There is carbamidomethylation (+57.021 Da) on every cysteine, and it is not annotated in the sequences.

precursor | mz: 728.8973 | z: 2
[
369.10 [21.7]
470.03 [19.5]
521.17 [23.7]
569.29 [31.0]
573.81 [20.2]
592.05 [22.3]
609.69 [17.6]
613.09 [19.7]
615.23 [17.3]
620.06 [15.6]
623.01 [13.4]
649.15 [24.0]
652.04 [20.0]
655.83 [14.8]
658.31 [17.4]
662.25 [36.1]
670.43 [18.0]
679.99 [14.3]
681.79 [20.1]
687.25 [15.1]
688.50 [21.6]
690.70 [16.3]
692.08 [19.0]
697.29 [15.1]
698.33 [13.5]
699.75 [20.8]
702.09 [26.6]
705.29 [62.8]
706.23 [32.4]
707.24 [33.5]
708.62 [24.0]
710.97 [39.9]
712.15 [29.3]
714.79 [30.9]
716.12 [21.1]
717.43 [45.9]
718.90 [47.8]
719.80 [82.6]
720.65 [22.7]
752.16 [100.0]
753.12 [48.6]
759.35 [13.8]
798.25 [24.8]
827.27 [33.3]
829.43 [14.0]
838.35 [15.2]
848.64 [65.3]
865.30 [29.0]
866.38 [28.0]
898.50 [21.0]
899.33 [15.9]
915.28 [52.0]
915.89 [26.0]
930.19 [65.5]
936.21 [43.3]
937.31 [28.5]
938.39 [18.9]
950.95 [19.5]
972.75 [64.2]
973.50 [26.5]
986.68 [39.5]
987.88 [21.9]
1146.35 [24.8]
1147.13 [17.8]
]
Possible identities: {"[-17.0265]-QKAPIALPMETFK": "90%"}
PTMs: cyclisation to pyroglutamate on the N-terminus
Chemical formula: C68H109N15O18S
Calculated monoisotopic mass: 1455.7796 Da
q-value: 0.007
Fragment annotation:
521.17: b5
592.05: b6
687.25: b7-H2O
705.29: b7
706.23: b7 iso1
719.80: p-H2O^2
752.16: y6
753.12: y6 iso1
865.30: y7
936.21: y8
937.31: y8 iso1
1146.35: y10 or b11-NH3

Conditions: Peptides were produced with trypsin as the protease. The method of fragmentation was CID. Low-resolution MS/MS; allow 0.5 m/z on fragment masses.